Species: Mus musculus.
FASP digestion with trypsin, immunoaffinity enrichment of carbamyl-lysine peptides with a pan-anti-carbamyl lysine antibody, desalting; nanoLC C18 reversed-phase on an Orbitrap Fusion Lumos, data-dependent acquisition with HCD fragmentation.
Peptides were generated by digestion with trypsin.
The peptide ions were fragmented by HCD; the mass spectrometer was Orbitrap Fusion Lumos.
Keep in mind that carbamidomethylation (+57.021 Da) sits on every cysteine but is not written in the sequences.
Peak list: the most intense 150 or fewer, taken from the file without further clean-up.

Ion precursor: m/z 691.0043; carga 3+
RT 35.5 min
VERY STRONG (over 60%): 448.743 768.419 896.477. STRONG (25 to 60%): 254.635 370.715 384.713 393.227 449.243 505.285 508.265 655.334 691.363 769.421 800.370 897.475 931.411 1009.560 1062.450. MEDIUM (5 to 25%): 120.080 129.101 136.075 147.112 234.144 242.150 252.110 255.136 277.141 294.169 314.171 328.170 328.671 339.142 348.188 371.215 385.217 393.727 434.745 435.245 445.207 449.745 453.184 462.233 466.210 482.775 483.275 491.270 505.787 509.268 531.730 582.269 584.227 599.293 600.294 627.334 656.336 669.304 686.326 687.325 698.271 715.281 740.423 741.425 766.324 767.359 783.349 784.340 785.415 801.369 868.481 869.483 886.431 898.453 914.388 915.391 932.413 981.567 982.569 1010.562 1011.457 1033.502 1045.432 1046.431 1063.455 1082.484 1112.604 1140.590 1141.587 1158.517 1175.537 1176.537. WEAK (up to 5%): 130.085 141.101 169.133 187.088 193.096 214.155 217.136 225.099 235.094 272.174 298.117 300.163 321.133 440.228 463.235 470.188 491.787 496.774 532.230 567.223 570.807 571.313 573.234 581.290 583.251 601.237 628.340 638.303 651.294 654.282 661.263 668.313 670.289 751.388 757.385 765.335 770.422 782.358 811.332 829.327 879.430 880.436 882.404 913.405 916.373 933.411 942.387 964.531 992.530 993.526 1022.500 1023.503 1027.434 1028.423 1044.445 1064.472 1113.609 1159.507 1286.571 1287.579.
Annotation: 147.112 [y1], 234.144 [y2], 348.188 [y3], 462.233 [y4], 599.293 [y5], 686.326 [y6], 800.370 [y7], 931.411 [y8], 466.210 [y8^2], 1062.450 [y9], 531.730 [y9^2], 1175.537 [y10], 294.169 [b2], 508.265 [b4], 254.635 [b4^2], 655.334 [b5], 328.170 [b5^2], 768.419 [b6], 384.713 [b6^2], 896.477 [b7], 448.743 [b7^2], 1009.560 [b8], 505.285 [b8^2], 570.807 [b9^2], 129.101 [y1-18], 130.085 [y1-17], 445.207 [y4-17], 582.269 [y5-17], 668.313 [y6-18], 669.304 [y6-17], 782.358 [y7-18], 783.349 [y7-17], 913.405 [y8-18], 914.388 [y8-17], 1044.445 [y9-18], 1045.432 [y9-17], 1158.517 [y10-17], 1286.571 [y11-17], 277.141 [b2-17], 638.303 [b5-17], 751.388 [b6-17], 440.228 [b7-17^2], 992.530 [b8-17], 496.774 [b8-17^2], 740.423 [a6], 868.481 [a7], 981.567 [a8], 214.155 [internal LQ-28], 225.099 [internal SH], 242.150 [internal LQ], 252.110 [internal HN], 321.133 [internal NSH-18], 339.142 [internal NSH], 453.184 [internal NSHN], 120.080 [imm(F)], 255.136 [b4^2 isotope], 328.671 [b5^2 isotope], 385.217 [b6^2 isotope], 449.243 [b7^2 isotope], 449.745 [b7^2 2nd isotope], 463.235 [y4 isotope], 505.787 [b8^2 isotope], 509.268 [b4 isotope], 532.230 [y9^2 isotope], 571.313 [b9^2 isotope], 600.294 [y5 isotope], 656.336 [b5 isotope], 687.325 [y6 isotope], 741.425 [a6 isotope], 769.421 [b6 isotope], 770.422 [b6 2nd isotope], 801.369 [y7 isotope], 869.483 [a7 isotope], 897.475 [b7 isotope], 915.391 [y8-17 isotope], 932.413 [y8 isotope], 933.411 [y8 2nd isotope], 982.569 [a8 isotope], 993.526 [b8-17 isotope], 1010.562 [b8 isotope], 1046.431 [y9-17 isotope], 1063.455 [y9 isotope], 1176.537 [y10 isotope], 1287.579 [y11-17 isotope]
ID: HRVDFLQLMMNSHNNSK
Match probability: 0.99
Mods: none | Formula: C87H139N29O26S2 | Theoretical neutral mass: 2069.9887 Da | Explained intensity: 76% | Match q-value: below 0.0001 | Neutral mass: 2069.991 Da | Order not fixed by the main ion series: H1-R2, V3-D4